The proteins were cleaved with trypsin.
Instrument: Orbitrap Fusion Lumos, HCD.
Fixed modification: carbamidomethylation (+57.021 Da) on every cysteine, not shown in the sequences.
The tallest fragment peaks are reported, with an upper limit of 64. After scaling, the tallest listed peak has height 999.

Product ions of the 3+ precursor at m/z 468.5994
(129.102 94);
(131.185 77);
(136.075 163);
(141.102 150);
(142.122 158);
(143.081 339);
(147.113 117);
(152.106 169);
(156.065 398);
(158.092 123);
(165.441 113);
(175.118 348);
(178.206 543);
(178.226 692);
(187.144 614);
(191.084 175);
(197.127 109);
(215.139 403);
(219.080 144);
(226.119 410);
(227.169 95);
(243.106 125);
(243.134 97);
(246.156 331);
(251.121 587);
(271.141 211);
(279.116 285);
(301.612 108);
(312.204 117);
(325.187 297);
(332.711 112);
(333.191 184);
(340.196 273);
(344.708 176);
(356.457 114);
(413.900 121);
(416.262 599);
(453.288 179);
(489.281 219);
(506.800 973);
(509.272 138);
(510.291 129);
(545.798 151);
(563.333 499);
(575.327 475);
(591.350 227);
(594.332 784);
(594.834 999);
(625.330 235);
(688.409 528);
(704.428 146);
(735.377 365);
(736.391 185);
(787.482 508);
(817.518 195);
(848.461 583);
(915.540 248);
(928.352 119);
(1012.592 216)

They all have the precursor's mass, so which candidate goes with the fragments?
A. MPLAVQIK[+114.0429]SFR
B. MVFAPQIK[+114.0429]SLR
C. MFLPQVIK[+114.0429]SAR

Choice C, MFLPQVIK[+114.0429]SAR. A count of matched b and y ions gives 1 for A, 1 for B and 12 for C.

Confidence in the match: almost certain
Peak identities: 175.118 -> y1 | 246.156 -> y2 | 333.191 -> y3 | 575.327 -> y4 | 688.409 -> y5 | 344.708 -> y5^2 | 787.482 -> y6 | 915.540 -> y7 | 1012.592 -> y8 | 506.800 -> y8^2 | 563.333 -> y9^2 | 279.116 -> b2 | 158.092 -> y1-NH3 | 251.121 -> a2 | 325.187 -> internal PQV